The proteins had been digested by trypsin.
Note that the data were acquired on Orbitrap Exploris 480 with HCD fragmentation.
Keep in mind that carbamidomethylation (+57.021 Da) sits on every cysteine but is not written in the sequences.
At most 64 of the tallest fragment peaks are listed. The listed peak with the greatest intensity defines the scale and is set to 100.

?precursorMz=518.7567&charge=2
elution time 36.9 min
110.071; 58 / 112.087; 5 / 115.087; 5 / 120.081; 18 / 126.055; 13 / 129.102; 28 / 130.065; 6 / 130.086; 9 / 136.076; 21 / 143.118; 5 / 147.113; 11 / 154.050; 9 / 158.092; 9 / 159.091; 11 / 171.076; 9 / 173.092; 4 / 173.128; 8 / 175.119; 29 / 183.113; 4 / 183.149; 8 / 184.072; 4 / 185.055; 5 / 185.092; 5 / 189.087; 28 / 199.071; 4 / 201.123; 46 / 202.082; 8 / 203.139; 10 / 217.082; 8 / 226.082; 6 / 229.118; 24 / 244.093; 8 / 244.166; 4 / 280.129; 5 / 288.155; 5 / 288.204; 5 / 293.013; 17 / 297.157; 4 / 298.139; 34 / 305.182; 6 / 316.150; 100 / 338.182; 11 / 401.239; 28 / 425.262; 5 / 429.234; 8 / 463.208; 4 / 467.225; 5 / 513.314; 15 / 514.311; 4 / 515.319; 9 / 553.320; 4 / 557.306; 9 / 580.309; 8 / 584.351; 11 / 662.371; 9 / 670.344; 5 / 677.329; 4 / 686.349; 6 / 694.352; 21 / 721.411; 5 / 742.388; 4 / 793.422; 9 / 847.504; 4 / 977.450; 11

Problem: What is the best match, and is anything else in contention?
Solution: ENVNLEYR (almost certain)

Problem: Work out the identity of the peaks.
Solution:
  112.087 immonium R-NH3
  136.076 immonium Y
  158.092 y1-NH3
  175.119 y1
  226.082 b2-H2O
  244.093 b2
  338.182 y2
  467.225 y3
  580.309 y4
  677.329 y5-NH3
  694.352 y5
  793.422 y6

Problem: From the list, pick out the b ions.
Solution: b2.

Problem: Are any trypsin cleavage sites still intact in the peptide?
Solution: Missed sites: 0.

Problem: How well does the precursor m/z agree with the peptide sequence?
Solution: m/z calculated: 518.7565. Resulting error: +0.3 ppm.

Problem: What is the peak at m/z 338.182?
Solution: The m/z 338.182 peak is y2, meaning the last 2 residues (YR), charge 1+.